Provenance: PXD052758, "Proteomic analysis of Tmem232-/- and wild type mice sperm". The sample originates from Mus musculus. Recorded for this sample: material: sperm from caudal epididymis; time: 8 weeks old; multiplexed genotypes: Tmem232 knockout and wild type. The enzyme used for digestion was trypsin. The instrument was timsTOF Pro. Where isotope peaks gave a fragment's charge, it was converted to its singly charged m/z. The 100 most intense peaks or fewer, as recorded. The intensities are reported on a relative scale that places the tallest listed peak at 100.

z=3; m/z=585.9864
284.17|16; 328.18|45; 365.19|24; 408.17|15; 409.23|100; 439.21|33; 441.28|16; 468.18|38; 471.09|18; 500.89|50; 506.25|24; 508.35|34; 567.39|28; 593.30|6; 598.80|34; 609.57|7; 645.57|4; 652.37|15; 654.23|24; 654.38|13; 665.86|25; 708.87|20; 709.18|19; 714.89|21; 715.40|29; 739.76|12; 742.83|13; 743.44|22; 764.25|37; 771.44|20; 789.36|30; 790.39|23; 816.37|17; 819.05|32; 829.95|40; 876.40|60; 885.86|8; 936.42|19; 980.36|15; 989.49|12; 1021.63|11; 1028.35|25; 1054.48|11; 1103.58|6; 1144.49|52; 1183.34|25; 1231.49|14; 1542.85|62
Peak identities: 409.23 [y3+] | 876.40 [y8+] | 989.49 [y9+] | 714.89 [y13++] | 654.38 [b6+] | 506.25 [y4-H2O+]
Peptide: VDIVNLLLSHGADPHR (0.90)
Elemental formula: C77H126N24O23 | Mass error: -3.1 ppm | Cleavages seen: 5 of 15 | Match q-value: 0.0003 | From protein: 2-5A-dependent ribonuclease (Rnasel, Q05921) | Position in protein: 72-87 | Order not shown by the fragments: V1-I3, V4-L6, S9-D13, P14-R16